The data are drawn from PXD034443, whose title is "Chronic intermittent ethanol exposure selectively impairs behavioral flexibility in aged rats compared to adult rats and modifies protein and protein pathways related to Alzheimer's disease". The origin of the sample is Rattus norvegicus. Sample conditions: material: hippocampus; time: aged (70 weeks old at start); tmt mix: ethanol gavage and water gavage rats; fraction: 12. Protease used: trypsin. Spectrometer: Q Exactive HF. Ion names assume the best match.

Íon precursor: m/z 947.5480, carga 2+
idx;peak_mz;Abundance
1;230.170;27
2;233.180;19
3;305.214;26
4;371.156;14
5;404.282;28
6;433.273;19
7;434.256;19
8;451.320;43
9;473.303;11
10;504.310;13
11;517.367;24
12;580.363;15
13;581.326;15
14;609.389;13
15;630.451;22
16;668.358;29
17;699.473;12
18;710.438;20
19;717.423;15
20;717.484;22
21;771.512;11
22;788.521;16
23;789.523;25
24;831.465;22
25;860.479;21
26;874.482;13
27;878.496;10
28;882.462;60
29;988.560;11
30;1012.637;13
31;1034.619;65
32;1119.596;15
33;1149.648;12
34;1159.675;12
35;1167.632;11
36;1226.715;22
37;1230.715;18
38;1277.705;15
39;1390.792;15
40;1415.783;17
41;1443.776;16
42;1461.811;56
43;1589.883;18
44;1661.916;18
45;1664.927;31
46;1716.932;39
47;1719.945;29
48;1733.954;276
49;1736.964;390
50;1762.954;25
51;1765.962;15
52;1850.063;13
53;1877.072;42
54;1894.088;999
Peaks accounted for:
451.320,y1 +K[TMTpro]
1012.637,y6
1149.648,y7 +D[Cation:Na]
1277.705,y8 +Q
1390.792,y9 +L
433.273,b1 +[TMTpro]-Q
504.310,b2 +A
882.462,b5 +LQD[Cation:Na]
1167.632,b8 +TLA
1443.776,b10 +LY
710.438,y3-17
1415.783,a10
1894.088,parent
305.214,whole tag
Match: [TMTpro]-QALQDTLALYK[TMTpro] with a sodium ion in place of a proton (+21.982 Da) (unlocalised) (confidence 0.40)